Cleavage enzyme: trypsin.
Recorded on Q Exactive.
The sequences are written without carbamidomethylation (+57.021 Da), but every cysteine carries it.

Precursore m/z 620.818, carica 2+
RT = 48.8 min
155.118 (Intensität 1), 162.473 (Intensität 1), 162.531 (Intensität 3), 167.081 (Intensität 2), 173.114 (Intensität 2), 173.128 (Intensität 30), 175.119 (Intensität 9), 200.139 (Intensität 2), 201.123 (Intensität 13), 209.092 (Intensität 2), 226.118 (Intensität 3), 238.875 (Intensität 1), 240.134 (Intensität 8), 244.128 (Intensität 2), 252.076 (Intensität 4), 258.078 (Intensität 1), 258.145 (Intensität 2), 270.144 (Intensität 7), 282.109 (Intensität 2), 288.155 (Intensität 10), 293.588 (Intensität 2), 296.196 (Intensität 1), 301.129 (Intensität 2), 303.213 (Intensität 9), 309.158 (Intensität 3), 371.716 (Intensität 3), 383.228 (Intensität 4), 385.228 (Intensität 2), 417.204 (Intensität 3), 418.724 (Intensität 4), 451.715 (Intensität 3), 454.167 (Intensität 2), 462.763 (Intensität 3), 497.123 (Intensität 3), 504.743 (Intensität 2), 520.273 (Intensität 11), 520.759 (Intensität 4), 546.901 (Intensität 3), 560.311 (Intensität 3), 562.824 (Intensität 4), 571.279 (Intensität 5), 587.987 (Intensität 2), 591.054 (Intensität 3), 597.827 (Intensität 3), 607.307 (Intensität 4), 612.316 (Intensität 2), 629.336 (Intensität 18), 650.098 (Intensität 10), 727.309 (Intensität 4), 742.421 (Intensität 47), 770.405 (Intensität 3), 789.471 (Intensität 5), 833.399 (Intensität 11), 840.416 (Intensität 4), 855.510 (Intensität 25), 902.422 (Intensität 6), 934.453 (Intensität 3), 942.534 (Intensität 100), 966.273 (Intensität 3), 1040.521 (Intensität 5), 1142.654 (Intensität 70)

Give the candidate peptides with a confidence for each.
SLSLLS[+79.9663]QEKR - confident

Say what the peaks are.
m/z 175.119: y1
m/z 303.213: y2
m/z 560.311: y4
m/z 727.309: y5
m/z 1040.521: y8
m/z 520.759: y8^2+
m/z 201.123: b2
m/z 288.155: b3
m/z 629.336: y5-H3PO4
m/z 742.421: y6-H3PO4
m/z 371.716: y6-H3PO4^2+
m/z 855.510: y7-H3PO4
m/z 942.534: y8-H3PO4
m/z 270.144: b3-H2O
m/z 383.228: b4-H2O
m/z 173.128: a2
m/z 240.134: EK-H2O internal
m/z 258.145: EK internal

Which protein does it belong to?
Microtubule-associated protein (LOC113108378, A0A6P6Q501, Carassius auratus), residues 1520 to 1529.